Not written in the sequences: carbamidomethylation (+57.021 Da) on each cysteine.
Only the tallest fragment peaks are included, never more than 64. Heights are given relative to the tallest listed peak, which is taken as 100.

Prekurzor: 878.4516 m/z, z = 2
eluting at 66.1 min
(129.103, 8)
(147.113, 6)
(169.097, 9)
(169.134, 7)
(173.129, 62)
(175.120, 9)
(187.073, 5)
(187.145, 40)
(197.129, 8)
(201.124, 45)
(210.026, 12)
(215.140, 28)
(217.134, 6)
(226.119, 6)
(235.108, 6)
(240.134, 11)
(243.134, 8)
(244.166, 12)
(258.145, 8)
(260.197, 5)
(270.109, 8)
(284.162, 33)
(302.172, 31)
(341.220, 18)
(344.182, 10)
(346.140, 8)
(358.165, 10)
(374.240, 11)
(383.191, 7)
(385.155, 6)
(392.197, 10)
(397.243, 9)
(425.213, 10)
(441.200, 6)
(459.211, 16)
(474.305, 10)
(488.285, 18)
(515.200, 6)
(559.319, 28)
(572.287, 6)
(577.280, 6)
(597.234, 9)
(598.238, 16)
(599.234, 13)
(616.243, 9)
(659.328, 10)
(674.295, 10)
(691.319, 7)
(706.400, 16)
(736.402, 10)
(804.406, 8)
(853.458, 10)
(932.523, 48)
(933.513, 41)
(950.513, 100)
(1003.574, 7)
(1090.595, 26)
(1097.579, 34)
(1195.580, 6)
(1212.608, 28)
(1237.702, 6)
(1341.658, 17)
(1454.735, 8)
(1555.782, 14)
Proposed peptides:
- TVTLEDFPFFANNIK | confident
Formula: C83H122N18O24; Monoisotopic mass: 1754.8879 Da; Precursor error: +0.4 ppm; Matched intensity: 61%; Bonds covered: 12 of 14
Assignments: {"129.103": "y1-H2O+", "147.113": "y1+", "173.129": "a2+", "187.145": "int. TL-CO", "197.129": "int. TL-H2O", "201.124": "b2+", "215.140": "int. TL", "243.134": "int. LE", "260.197": "y2+", "284.162": "b3-H2O+", "302.172": "b3+", "344.182": "int. TLE", "358.165": "int. LED", "374.240": "y3+", "392.197": "int. FPF", "397.243": "b4-H2O+", "459.211": "int. TLED", "488.285": "y4+", "559.319": "y5+", "577.280": "int. PFFAN", "659.328": "b6+", "691.319": "int. PFFANN", "853.458": "y7+", "950.513": "y8+", "1097.579": "y9+", "1195.580": "y10-NH3+", "1212.608": "y10+", "1341.658": "y11+", "1454.735": "y12+", "1555.782": "y13+"}

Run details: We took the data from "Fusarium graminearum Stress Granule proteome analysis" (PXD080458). Sample species: Fusarium graminearum. Sample details: extract: stress granule-enriched fraction. The peptides result from digestion with trypsin. Instrument: Q Exactive.